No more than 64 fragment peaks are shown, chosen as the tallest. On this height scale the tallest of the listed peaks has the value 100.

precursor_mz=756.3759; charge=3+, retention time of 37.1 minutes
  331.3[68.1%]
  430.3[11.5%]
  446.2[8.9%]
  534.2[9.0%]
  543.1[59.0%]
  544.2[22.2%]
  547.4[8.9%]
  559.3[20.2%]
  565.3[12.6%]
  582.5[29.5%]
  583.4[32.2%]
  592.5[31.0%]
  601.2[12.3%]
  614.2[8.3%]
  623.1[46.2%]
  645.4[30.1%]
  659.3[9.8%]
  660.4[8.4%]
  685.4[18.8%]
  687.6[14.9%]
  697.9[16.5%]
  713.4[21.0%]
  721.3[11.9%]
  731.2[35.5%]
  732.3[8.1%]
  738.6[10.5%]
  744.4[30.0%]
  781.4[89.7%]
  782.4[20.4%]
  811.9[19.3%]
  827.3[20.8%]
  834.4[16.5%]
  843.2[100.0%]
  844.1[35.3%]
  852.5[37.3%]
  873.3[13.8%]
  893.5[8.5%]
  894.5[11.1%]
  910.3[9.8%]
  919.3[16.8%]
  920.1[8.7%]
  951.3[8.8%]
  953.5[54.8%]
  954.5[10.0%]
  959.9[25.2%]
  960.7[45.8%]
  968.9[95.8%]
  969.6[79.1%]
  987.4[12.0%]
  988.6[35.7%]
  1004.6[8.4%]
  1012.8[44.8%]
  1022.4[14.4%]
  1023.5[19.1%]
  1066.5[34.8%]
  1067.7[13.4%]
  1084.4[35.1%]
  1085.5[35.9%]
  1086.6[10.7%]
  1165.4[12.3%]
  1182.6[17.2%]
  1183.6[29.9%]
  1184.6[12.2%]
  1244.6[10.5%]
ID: DKPLQ[+0.9840]PTIEC[+57.0215]PNDLTNVPSK (65%); else DKPLQPTIEC[+57.0215]PN[+0.9840]DLTNVPSK (25%)
Observed mass: 2266.106 Da
Fragment assignments (top candidate):
331.3,y3
430.3,y4
645.4,y6
987.4,y9
1084.4,y10
543.1,y10++
1244.6,y11
623.1,y11++
687.6,y12++
843.2,y15++
1012.8,y18++
583.4,b5
781.4,b7
894.5,b8
1023.5,b9
1183.6,b10
592.5,b10++
697.9,b12++
811.9,b14++
968.9,b17++
565.3,b5-H2O
782.4,b7 13C
1184.6,b10 13C

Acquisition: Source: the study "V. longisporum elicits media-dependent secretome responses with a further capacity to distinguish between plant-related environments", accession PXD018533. Taxon: Verticillium longisporum. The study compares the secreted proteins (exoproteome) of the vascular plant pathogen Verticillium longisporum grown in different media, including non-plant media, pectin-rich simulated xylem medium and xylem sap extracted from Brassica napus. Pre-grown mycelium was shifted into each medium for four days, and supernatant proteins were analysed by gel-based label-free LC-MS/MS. The proteins had been digested by trypsin. Data were collected with CID fragmentation on LTQ Orbitrap Velos. MS2 resolution: low (0.5 m/z tolerance).